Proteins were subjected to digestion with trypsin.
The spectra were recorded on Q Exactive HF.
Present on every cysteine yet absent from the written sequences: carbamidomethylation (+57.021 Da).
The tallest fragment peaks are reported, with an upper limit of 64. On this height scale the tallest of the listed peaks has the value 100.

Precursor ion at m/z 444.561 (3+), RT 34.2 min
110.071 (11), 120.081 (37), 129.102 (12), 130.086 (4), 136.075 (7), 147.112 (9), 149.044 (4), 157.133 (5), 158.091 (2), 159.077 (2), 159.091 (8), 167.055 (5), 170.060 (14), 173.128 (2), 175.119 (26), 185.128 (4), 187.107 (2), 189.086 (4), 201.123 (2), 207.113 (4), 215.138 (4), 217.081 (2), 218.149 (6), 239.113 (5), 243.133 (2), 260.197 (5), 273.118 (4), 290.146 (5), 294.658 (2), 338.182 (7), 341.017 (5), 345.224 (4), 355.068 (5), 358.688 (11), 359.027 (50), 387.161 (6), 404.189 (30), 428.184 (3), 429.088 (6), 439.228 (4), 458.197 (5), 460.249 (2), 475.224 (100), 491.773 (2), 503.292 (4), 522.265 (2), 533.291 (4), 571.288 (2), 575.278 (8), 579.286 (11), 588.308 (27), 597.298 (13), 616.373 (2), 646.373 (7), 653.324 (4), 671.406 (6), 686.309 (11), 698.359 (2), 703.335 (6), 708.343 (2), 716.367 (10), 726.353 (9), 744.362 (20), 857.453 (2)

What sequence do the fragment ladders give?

The precursor m/z of 444.561 at charge 3+ translates to a neutral mass of 1330.661 Da.

Series: y; read from: C-terminus; start: water plus a proton (19.018):
y1 175.119: +156.101 = R
y2 290.146: +115.027 = D
y3 404.189: +114.043 = N
y4 475.224: +71.035 = A
y5 588.308: +113.084 = L/I
Gap from the last y ion to MH+: 743.36 = an unresolved gap

From a start of one proton (1.007), the b ions read from the N-terminal end:
b2 201.123: +200.116 = tentatively L/I + S, or T + V, order unknown
b3 338.182: +137.059 = H
b4 439.228: +101.046 = T
b6 597.298: +158.070 = tentatively A + S, or G + T, order unknown
b7 744.362: +147.064 = F
b8 857.453: +113.091 = L/I

Putting the steps together: [200.116 Da]HT[158.070 Da]FLANDR. This is not a full sequence. L = Leu or Ile.

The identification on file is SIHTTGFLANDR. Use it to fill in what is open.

200.116: SI, 200.116 by calculation
158.070: TG, 158.069 by calculation
Total: 1330.663 Da calculated, 1330.661 Da from the precursor.

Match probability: 99%
Explained peaks: immonium H (110.07); immonium F (120.08); LA-CO internal (157.13); y1-NH3 (158.09); TG internal (159.08); a2 (173.13); y1 (175.12); LA internal (185.13); b2 (201.12); HT internal (239.11); y2-NH3 (273.12); y2 (290.15); y5^2 (294.66); b3 (338.18); y3-NH3 (387.16); y3 (404.19); b4 (439.23); y4-NH3 (458.20); y4 (475.22); b5-H2O (522.27); y5-NH3 (571.29); b11^2 (579.29); y5 (588.31); b6 (597.30); a7 (716.37); b7-H2O (726.35); b7 (744.36); b8 (857.45)